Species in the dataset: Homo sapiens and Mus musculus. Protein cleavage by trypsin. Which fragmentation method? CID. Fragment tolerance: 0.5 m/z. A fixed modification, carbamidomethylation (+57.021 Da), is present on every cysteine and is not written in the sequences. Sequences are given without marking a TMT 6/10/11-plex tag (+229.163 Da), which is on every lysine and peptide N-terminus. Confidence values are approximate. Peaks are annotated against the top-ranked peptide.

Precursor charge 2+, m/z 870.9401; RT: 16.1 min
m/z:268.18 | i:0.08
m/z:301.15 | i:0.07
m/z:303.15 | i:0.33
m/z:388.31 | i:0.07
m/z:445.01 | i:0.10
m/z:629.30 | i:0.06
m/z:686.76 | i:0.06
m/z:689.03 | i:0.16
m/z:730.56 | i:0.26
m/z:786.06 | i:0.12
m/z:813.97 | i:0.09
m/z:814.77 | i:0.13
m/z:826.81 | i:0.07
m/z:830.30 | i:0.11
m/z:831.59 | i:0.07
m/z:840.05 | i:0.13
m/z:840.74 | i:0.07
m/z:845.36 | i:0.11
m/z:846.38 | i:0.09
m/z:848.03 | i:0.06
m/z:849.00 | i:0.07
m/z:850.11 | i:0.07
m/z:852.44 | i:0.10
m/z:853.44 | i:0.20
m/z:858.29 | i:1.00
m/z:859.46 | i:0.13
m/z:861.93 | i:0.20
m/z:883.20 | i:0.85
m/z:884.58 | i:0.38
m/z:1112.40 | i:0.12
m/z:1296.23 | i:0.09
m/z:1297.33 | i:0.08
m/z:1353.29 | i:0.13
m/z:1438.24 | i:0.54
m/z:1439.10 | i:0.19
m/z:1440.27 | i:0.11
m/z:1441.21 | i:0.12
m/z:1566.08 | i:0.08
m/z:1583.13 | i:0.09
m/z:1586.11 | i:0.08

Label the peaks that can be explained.
303.15 is y3; 689.03 is y7; 786.06 is y8; 883.20 is y9; 1112.40 is y11; 1296.23 is y13; 1353.29 is y14; 301.15 is b1; 445.01 is b3; 629.30 is b5; 858.29 is b7; 1438.24 is b13; 840.05 is b7-H2O; 830.30 is a7; 861.93 is p-H2O++; 859.46 is b7 iso1; 1297.33 is y13 iso1; 1439.10 is b13 iso1

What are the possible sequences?
ASGPSTQPPPSSDGAR (confidence 0.99)

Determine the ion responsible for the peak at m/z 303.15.
Peak m/z 303.15 -> y3: the last 3 residues (GAR), charge 1+.